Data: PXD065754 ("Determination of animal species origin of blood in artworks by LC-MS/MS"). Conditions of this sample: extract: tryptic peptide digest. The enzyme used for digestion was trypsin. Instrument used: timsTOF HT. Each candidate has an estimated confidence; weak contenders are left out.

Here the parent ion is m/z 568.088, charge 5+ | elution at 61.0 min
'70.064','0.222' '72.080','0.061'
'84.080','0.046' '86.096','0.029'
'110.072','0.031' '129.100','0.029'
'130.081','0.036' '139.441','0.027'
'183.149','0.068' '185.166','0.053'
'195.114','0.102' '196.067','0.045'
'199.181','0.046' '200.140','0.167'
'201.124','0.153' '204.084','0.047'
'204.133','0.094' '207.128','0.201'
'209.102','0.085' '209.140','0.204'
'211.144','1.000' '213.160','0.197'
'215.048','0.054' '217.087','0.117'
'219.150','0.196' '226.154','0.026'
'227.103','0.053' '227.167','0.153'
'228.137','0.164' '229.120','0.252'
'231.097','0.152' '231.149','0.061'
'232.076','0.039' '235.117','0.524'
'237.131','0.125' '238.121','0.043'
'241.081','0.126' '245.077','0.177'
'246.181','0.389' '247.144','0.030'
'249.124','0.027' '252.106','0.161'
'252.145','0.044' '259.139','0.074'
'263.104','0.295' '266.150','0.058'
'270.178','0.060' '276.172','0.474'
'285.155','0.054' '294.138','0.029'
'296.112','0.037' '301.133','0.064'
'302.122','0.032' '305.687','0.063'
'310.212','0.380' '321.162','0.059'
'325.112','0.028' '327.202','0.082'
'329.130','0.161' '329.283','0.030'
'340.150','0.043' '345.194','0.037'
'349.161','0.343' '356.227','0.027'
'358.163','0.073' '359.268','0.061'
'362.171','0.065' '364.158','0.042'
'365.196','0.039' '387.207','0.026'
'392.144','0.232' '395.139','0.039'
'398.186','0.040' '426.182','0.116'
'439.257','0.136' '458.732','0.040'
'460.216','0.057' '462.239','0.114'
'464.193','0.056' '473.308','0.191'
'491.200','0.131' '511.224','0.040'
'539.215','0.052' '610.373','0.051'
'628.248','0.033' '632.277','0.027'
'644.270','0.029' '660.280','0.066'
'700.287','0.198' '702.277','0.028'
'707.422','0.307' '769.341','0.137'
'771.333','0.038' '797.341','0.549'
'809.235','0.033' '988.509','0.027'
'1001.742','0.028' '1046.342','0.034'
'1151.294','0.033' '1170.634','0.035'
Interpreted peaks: 246.181 (y2) | 359.268 (y3) | 473.308 (y4) | 610.373 (y5) | 305.687 (y5^2) | 707.422 (y6) | 195.114 (b2) | 266.150 (b3) | 426.182 (b4) | 660.280 (b6) | 797.341 (b7) | 644.270 (b11^2) | 398.186 (a4) | 769.341 (a7) | 310.212 (int. PLV) | 327.202 (int. NLV) | 329.130 (int. PAC[+57.0215]) | 340.150 (int. VEE-H2O) | 349.161 (int. PHN) | 358.163 (int. VEE) | 362.171 (int. VFD) | 365.196 (int. HNL) | 392.144 (int. FDE) | 395.139 (int. AC[+57.0215]Y) | 439.257 (int. PLVE) | 539.215 (int. FDEF) | 700.287 (int. PAC[+57.0215]YAH) | 70.064 (P immonium) | 72.080 (V immonium) | 84.080 (K-NH3 immonium) | 86.096 (L/I immonium) | 110.072 (H immonium)
Potential peptides:
  PPAC[+57.0215]YAHVFDEFKPLVEEPHNLVK (0.90)
Modified residues: carbamidomethylation on C4; Elemental formula: C132H194N32O36S; Monoisotopic mass: 2835.4054 Da; Bond coverage: 11 of 23; Protein: Albumin (ALB, P49064); Location: 390-413; Measured neutral mass: 2835.404 Da; Peptide ends: one end was not made by the enzyme